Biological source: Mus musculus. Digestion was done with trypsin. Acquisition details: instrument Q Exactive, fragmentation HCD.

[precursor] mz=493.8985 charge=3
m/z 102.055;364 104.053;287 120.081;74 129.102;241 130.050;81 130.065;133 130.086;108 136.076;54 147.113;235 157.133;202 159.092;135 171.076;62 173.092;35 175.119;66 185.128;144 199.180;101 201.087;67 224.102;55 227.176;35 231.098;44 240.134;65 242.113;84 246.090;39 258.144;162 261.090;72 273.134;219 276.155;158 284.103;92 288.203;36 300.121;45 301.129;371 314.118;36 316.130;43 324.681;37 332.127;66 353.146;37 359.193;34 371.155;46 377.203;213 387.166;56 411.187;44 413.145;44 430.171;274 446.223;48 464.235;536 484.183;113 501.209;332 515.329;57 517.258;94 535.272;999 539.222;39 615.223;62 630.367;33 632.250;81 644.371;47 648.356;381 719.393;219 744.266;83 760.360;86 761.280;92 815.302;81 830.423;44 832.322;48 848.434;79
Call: NWEAMEALASTEK (0.99)
Mods: none; Monoisotopic mass: 1478.6711 Da; Matched intensity: 83%; Organism: Mus musculus; Precursor neutral mass: 1478.674 Da
Peak assignments:
* 535.272 = y5
* 464.235 = y4
* 648.356 = y6
* 301.129 = b2
* 102.055 = Imm-E
* 501.209 = b4
* 104.053 = Imm-M
* 430.171 = b3
* 129.102 = y1-H2O
* 147.113 = y1
* 719.393 = y7
* 273.134 = a2
* 377.203 = y3
* 157.133 = internal-AL-CO
* 258.144 = y2-H2O
* 276.155 = y2
* 185.128 = internal-AL
* 159.092 = Imm-W
* 484.183 = b4-NH3
* 130.086 = y1-NH3
* 517.258 = y5-H2O
* 284.103 = b2-NH3
* 744.266 = b6-NH3
* 815.302 = b7-NH3
* 632.250 = b5
* 848.434 = y8
* 261.090 = internal-ME
* 201.087 = internal-EA
* 332.127 = internal-EAM
* 615.223 = b5-NH3
* 387.166 = internal-WEA
* 446.223 = y4-H2O
* 832.322 = b7
* 413.145 = b3-NH3
* 231.098 = internal-TE
* 830.423 = y8-H2O
* 316.130 = internal-WE
* 324.681 = y6^2+
* 314.118 = internal-EAM-H2O
* 173.092 = internal-EA-CO
* 359.193 = y3-H2O